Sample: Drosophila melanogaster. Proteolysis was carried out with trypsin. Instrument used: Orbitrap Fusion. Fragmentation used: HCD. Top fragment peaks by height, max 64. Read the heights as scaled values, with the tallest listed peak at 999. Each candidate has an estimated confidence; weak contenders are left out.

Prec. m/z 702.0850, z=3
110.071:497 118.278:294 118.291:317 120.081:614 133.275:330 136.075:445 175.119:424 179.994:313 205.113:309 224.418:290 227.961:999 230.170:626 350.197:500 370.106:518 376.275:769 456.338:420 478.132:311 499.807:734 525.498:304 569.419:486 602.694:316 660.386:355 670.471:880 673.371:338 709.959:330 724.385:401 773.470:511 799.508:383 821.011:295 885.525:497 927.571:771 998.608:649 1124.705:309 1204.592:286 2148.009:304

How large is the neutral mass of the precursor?
Computed: 2103.233 Da. Method: (m/z − 1.00728) × 3.

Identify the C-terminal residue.
Lysine [K].

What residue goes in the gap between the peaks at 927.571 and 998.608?
They sit 71.037 apart, and that matches alanine (A) (residue mass 71.037).

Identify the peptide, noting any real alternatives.
(+229.16)-LLLTEQALGVLSNM(+15.99)K(+229.16) (very strong)

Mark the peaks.
ion	m/z
whole tag	230.17
y1	376.28
b2	456.34
b3	569.42
y4-64	660.39
b4	670.47
y4	724.39
y5-64	773.47
b5	799.51
b6	927.57
b7	998.61

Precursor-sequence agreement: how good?
With a calculated m/z of 702.0866, the error comes to -2.2 ppm.

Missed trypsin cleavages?
No, none.

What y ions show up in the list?
y1 and y4.

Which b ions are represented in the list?
b2, b3, b4, b5, b6 and b7.